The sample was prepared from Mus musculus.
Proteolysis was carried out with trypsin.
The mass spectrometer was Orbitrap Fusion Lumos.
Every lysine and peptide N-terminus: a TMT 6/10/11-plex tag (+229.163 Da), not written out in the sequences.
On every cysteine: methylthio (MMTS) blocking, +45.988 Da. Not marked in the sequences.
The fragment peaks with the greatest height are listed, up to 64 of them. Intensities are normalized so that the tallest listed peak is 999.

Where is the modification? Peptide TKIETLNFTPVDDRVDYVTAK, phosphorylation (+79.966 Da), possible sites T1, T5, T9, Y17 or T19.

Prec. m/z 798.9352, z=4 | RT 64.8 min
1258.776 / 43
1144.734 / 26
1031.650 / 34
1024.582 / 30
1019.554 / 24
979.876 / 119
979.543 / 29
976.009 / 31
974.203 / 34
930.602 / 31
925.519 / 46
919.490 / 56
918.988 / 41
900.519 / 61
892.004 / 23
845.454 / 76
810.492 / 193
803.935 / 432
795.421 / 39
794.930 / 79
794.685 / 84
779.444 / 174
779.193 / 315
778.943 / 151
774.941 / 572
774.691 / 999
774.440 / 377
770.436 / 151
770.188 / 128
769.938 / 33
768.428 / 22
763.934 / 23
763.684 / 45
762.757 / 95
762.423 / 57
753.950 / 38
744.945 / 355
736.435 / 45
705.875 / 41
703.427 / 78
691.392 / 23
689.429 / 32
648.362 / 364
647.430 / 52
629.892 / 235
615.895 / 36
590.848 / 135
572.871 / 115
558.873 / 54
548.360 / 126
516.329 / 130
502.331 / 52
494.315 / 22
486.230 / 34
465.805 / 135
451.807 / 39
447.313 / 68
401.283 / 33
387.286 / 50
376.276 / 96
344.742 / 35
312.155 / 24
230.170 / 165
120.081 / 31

The site that agrees with b5(2+) at 516.329, b6(2+) at 572.871 and b7(2+) at 629.892 is T9 and not T5. Evidence: b4(2+) at 465.805, b5(2+) at 516.329 and b7(2+) at 629.892. Fits T9. Does not fit T1. T9 accounts for y9(2+) at 648.362, y12(2+) at 803.935 and y5 at 810.492, which Y17 cannot do. Modified at T9: TKIETLNFT[Phospho]PVDDRVDYVTAK.

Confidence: 99%
Annotated peaks: 376.276 y1; 447.313 y2; 548.360 y3; 647.430 y4; 810.492 y5; 925.519 y6; 1024.582 y7; 590.848 y8(2+); 648.362 y9(2+); 705.875 y10(2+); 803.935 y12(2+); 344.742 b2(2+); 401.283 b3(2+); 930.602 b4; 465.805 b4(2+); 1031.650 b5; 516.329 b5(2+); 1144.734 b6; 572.871 b6(2+); 1258.776 b7; 629.892 b7(2+); 703.427 b8(2+); 794.930 y12-H2O(2+); 795.421 y12-NH3(2+); 845.454 y13-H3PO4(2+); 918.988 y14-H3PO4(2+); 976.009 y15-H3PO4(2+); 744.945 b9-H3PO4(2+); 900.519 b12-H3PO4(2+); 774.440 prec-H3PO4(4+); 794.685 prec-NH3(4+); 312.155 internal PVD; 486.230 internal VDDR; 120.081 imm(F); 230.170 intact tag; 774.691 prec-H3PO4(4+) 13C; 774.941 prec-H3PO4(4+) 13C2; 919.490 y14-H3PO4(2+) 13C